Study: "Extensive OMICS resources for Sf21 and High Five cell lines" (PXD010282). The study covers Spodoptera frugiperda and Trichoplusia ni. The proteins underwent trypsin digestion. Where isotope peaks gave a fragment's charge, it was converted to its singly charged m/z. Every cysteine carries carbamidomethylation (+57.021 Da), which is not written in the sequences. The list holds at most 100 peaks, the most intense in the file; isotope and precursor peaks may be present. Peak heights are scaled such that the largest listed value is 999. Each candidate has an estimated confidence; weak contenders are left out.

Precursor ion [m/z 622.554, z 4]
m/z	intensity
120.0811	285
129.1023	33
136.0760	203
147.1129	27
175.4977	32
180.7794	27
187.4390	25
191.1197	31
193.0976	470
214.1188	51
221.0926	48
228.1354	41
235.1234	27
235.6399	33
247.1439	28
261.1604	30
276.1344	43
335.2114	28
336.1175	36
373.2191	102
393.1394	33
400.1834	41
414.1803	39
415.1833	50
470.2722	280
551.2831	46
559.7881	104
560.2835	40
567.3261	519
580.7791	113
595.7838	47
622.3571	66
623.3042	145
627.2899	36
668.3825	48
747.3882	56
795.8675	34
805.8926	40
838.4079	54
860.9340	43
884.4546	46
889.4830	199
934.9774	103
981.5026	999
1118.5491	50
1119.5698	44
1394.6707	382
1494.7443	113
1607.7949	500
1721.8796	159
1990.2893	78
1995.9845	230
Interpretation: GYDGVGAFLNVFEHPSETPPPTR
Confidence: secure
Close rivals: -
Mods: none | Elemental formula: C113H163N29O35 | Share of listed intensity explained: 75% | Backbone bonds with an ion: 14 of 22 | Protein: U1 small nuclear ribonucleoprotein 70 kDa (LOC113508865, A0A7E5X5P6) | Stretches of unproven order: G1-Y2, G6-F8, N10-V11, F12-E13, S16-E17, P21-R23
Peak labels: 373.2191 y3; 470.2722 y4; 235.6399 y4++; 567.3261 y5; 668.3825 y6; 884.4546 y8; 981.5026 y9; 1118.5491 y10; 559.7881 y10++; 1394.6707 y12; 1607.7949 y14; 860.9340 y15++; 1995.9845 y18; 221.0926 b2; 336.1175 b3; 393.1394 b4; 795.8675 y14-NH3++; 193.0976 a2; 214.1188 internal-NV; 228.1354 internal-LN; 247.1439 internal-VF; 261.1604 internal-FL; 276.1344 internal-GAF; 414.1803 internal-FEH; 415.1833 internal-PSET; 120.0811 Imm-F; 136.0760 Imm-Y